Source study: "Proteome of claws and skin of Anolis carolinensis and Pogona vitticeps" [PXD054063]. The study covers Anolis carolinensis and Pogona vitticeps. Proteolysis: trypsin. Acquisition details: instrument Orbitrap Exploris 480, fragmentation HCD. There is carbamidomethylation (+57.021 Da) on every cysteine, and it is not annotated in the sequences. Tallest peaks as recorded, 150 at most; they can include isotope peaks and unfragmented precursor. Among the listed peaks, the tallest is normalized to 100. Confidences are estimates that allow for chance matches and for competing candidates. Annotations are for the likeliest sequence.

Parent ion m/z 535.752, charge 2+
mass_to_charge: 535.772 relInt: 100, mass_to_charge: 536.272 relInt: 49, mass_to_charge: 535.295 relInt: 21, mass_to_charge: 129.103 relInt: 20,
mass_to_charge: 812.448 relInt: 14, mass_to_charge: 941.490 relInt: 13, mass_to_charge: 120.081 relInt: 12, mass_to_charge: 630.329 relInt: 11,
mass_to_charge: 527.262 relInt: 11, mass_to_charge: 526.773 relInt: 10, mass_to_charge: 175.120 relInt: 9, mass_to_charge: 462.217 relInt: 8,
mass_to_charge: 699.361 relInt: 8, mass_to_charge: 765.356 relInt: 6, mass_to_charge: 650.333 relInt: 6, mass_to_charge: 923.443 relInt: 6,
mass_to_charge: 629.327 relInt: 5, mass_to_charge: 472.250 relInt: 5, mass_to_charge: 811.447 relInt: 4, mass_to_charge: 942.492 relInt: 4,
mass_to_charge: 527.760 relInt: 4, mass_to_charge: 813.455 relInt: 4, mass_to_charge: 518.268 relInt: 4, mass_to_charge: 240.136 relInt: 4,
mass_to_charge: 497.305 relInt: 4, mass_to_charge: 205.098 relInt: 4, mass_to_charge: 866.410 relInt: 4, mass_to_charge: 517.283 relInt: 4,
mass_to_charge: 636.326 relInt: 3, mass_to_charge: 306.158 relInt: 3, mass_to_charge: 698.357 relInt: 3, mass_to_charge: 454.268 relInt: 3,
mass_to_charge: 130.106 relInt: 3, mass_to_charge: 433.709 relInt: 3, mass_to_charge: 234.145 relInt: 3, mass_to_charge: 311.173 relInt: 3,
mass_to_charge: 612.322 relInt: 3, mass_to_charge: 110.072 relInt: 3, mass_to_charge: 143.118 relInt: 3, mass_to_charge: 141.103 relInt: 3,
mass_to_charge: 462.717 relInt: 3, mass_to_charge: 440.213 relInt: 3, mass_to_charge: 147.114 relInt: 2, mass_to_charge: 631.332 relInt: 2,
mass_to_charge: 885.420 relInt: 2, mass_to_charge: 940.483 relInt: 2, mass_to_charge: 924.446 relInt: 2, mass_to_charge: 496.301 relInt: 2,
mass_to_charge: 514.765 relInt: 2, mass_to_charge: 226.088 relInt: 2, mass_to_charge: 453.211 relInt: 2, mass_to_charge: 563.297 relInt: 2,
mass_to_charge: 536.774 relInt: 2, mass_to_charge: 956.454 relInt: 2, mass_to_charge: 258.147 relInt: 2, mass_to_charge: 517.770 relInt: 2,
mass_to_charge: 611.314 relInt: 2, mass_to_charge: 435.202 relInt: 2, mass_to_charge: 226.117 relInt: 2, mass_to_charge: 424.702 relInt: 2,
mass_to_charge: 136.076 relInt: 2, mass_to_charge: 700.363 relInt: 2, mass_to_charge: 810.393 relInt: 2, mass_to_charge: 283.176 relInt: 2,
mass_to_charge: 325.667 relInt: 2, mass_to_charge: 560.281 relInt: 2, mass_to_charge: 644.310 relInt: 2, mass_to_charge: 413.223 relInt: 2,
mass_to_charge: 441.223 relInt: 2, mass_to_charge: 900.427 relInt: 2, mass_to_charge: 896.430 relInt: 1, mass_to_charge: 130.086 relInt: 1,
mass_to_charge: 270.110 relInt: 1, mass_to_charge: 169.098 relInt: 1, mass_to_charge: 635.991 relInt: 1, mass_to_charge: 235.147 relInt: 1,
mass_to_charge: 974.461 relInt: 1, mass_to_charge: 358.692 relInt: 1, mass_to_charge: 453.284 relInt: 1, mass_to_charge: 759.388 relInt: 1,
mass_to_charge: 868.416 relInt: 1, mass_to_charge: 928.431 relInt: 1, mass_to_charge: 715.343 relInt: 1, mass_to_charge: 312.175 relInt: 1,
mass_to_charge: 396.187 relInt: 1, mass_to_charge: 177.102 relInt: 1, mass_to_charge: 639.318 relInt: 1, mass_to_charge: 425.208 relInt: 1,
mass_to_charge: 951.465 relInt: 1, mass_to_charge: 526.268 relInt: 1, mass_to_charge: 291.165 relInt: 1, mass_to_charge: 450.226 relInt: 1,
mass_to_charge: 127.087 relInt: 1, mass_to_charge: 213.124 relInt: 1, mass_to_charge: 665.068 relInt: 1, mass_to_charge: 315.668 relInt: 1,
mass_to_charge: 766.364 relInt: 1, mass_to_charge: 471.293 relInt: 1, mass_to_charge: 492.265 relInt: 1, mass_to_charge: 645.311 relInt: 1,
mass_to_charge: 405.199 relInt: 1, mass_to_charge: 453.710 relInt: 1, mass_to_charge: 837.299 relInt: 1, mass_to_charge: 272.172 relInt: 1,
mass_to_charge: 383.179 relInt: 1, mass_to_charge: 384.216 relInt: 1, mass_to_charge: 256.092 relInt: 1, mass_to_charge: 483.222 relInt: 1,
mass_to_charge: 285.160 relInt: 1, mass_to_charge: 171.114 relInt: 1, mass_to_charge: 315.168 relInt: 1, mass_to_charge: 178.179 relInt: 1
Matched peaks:
mz,ion
175.12,y1 +R
306.16,y2 +M
435.20,y3 +E
563.30,y4 +K
650.33,y5 +S
325.67,y5++
866.41,y7 +TD
433.71,y7++
923.44,y8 +G
462.22,y8++
205.10,b2 +FG
765.36,b7
383.18,b7++
424.70,y7-H2O++
453.21,y8-H2O++
177.10,a2
120.08,Imm-F
453.71,y8-H2O++ 13C
462.72,y8++ 13C
766.36,b7 13C
924.45,y8 13C
Candidates: {"FGTDSKEMR": "99%"}
Bond coverage: 7 of 8
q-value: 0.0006
Taxon: Pogona vitticeps
Residues the ladder does not order: T3-D4
Probably mixed in: KELSDIAHR (2+), giving b2 258.15, y4 496.30, y6 698.36, y7 811.45, y8 940.48